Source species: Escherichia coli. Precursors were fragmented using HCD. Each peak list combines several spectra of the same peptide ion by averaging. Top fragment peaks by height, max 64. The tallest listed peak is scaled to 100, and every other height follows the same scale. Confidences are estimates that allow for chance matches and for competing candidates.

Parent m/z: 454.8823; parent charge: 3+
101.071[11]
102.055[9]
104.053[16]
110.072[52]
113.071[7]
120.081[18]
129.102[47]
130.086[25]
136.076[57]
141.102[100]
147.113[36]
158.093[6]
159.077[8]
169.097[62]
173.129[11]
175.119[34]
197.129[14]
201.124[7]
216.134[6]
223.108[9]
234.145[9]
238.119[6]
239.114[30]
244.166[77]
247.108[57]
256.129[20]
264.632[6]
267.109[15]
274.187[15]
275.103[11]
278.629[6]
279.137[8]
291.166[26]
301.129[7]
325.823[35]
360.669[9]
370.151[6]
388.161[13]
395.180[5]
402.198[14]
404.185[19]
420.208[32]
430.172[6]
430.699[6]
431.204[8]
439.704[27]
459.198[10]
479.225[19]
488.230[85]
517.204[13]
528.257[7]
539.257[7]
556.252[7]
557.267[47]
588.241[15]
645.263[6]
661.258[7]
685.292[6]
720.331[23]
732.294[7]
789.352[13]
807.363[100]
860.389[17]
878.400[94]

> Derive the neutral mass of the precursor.
By the relation M = (m/z − 1.00728) × 3, M is 1361.625 Da.

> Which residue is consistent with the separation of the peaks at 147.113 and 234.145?
The two peaks differ by 87.032; this matches serine (S), residue mass 87.032.

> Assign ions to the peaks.
y1 at 147.113, y2 at 234.145, y3 at 291.166, y4 at 420.208, y5 at 557.267, y5++ at 279.137, y6 at 720.331, y6++ at 360.669, y7 at 807.363, y7++ at 404.185, y8 at 878.400, y8++ at 439.704, y9++ at 488.230, y9+++ at 325.823, b2 at 275.103, y1-H2O at 129.102, y1-NH3 at 130.086, y2-H2O at 216.134, y4-H2O at 402.198, y5-H2O at 539.257, y7-H2O at 789.352, y7-H2O++ at 395.180, y8-H2O at 860.389, y8-H2O++ at 430.699, y9-H2O++ at 479.225, a2 at 247.108, PA-CO internal at 141.102, AS internal at 159.077, PA internal at 169.097, PAS-H2O internal at 238.119, HE-CO internal at 239.114, PAS internal at 256.129, HE internal at 267.109, YH internal at 301.129, SYH-H2O internal at 370.151, SYH internal at 388.161, YHE internal at 430.172, ASYH internal at 459.198, SYHE internal at 517.204, PASYH internal at 556.252, PASYHE internal at 685.292, immonium E at 102.055, immonium H at 110.072, immonium Y at 136.076

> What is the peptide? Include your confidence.
E(-18.01)YLPASYHEGSK
Confidence: 0.99
Competing matches: -